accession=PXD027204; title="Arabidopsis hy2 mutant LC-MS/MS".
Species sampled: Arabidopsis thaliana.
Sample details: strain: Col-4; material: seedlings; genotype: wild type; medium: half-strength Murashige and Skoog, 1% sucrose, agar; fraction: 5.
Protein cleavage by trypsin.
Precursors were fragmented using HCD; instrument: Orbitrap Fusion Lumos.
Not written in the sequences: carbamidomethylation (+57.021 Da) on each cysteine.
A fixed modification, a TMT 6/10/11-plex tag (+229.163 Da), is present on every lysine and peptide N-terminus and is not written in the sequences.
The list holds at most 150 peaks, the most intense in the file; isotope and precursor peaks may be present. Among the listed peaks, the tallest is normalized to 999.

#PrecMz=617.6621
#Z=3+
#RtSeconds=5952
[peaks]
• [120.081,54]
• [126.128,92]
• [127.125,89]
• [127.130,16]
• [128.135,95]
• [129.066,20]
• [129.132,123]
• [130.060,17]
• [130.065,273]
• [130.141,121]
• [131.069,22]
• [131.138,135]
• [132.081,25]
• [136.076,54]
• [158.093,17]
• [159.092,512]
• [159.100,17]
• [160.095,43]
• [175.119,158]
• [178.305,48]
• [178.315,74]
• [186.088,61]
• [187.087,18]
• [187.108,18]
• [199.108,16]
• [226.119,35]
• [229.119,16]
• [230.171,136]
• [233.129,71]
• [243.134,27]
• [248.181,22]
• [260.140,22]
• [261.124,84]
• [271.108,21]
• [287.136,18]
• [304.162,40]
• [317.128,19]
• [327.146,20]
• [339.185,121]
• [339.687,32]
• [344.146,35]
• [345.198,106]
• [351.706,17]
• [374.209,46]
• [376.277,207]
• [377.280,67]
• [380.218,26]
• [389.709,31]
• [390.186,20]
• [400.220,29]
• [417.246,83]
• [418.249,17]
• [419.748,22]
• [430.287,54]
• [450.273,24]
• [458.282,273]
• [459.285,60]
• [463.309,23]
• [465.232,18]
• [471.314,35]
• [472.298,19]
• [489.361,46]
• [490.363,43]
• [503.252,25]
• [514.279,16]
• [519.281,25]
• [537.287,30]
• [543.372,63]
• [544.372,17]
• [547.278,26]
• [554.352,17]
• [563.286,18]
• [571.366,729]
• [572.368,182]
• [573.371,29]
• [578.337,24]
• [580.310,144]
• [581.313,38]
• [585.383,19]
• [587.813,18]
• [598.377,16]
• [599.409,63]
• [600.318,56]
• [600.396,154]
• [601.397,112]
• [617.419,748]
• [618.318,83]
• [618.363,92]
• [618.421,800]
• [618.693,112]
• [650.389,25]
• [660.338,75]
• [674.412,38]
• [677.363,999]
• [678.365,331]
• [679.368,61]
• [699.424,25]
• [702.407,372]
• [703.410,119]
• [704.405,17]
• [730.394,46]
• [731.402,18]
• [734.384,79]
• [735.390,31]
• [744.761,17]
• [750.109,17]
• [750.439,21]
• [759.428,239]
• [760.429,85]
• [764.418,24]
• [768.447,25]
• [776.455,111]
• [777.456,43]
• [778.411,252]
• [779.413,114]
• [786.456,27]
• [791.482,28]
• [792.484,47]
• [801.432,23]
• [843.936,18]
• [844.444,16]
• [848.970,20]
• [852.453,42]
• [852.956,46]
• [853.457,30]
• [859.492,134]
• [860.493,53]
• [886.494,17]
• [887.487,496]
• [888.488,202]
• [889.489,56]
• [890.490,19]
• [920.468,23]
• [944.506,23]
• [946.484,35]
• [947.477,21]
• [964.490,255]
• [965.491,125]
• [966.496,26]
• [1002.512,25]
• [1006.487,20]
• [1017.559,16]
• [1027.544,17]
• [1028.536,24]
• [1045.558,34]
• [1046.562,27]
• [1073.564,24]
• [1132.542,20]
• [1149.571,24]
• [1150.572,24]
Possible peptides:
1. DLLMGQWTPYLER | 0.99
Formula: C82[13C]4H132N19[15N]O23S
Calculated mass: 1849.9599 Da
Matched intensity: 63%
Backbone bonds with an ion: 12 of 12
Neutral mass: 1849.964 Da
Residues whose order the peaks leave open: none
Fragment matches:
175.119  y1
304.162  y2
417.246  y3
580.310  y4
677.363  y5
339.185  y5(2+)
778.411  y6
389.709  y6(2+)
964.490  y7
1149.571  y9
345.198  b1
458.282  b2
571.366  b3
702.407  b4
759.428  b5
887.487  b6
1073.564  b7
158.093  y1-17
287.136  y2-17
400.220  y3-17
563.286  y4-17
660.338  y5-17
946.484  y7-18
1132.542  y9-17
430.287  a2
543.372  a3
674.412  a4
859.492  a6
186.088  internal GQ
199.108  internal TP
233.129  internal PY-28
243.134  internal LE
261.124  internal PY
317.128  internal MGQ
374.209  internal PYL
503.252  internal PYLE
136.076  imm. Y
159.092  imm. W
230.171  intact tag
126.128  reporter ion
127.125  reporter ion
127.130  reporter ion
128.135  reporter ion
129.132  reporter ion
130.141  reporter ion
131.138  reporter ion
160.095  imm. W M+1
339.687  y5(2+) M+1
418.249  y3 M+1
459.285  b2 M+1
544.372  a3 M+1
572.368  b3 M+1
573.371  b3 M+2
581.313  y4 M+1
678.365  y5 M+1
679.368  y5 M+2
703.410  b4 M+1
760.429  b5 M+1
779.413  y6 M+1
860.493  a6 M+1
888.488  b6 M+1
889.489  b6 M+2
890.490  b6 M+3
965.491  y7 M+1
966.496  y7 M+2
1150.572  y9 M+1